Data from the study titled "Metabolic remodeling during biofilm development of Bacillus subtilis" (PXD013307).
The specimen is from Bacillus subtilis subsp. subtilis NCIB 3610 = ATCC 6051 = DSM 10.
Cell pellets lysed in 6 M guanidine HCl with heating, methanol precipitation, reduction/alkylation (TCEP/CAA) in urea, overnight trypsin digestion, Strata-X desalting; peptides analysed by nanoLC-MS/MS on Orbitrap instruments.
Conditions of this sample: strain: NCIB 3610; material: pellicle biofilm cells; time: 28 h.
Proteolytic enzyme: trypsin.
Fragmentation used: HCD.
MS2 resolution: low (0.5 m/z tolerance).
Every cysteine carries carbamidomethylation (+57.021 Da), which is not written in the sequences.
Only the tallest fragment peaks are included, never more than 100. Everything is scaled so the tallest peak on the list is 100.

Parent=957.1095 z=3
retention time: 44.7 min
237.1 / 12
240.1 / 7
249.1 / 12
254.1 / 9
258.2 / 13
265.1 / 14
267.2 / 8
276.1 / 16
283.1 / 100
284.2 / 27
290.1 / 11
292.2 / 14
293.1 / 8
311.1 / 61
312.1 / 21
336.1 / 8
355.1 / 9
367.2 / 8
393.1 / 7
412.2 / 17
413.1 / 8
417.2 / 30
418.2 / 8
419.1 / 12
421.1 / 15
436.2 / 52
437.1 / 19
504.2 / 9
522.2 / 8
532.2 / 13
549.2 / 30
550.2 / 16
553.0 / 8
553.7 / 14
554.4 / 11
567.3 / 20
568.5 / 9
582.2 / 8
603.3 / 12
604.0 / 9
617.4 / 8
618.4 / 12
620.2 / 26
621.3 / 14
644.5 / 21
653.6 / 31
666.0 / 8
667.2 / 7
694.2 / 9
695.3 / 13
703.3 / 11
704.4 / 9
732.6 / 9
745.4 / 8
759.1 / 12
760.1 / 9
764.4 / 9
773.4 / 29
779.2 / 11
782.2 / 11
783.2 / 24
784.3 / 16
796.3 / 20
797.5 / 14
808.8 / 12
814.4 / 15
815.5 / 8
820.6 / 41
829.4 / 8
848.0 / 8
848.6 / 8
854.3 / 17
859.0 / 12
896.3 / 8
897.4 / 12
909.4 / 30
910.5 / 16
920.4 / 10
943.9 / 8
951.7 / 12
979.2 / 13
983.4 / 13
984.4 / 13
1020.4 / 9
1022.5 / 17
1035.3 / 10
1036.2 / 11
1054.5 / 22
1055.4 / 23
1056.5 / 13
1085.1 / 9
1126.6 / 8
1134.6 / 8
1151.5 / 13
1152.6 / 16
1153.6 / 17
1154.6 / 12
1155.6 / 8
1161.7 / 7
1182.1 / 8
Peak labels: y2 +EK (276.1); y3 +C (436.2); y4 +L (549.2); y5 +A (620.2); y6 +Y (783.2); y8 +SL (983.4); y9 +A (1054.5); y10 +V (1153.6); b2 +YF (311.1); b3 +T (412.2); b6 +PGH (703.3); b15++ (859.0); b17++ +VA (943.9); y3-NH3 (419.1); y4-NH3 (532.2); y5-NH3 (603.3); a2 (283.1); y3 isotope (437.1); y5 isotope (621.3); y6 isotope (784.3); y10 isotope (1154.6)
Proposed peptide: YFTPGHEMNLCGHATVASLYALCEK, almost certain, 99%
Mods: only the fixed ones
Chemical formula: C126H189N33O38S3
Monoisotopic mass: 2868.3033 Da
Precursor error: +1.2 ppm
Bond coverage: 11 of 24
Source protein: Uncharacterized isomerase YfhB (yfhB, O31570)
Protein positions: 63-87
Species: Bacillus subtilis
Order not fixed by the main ion series: Y1-F2, P4-H6, E7-T15, S18-L19, E24-K25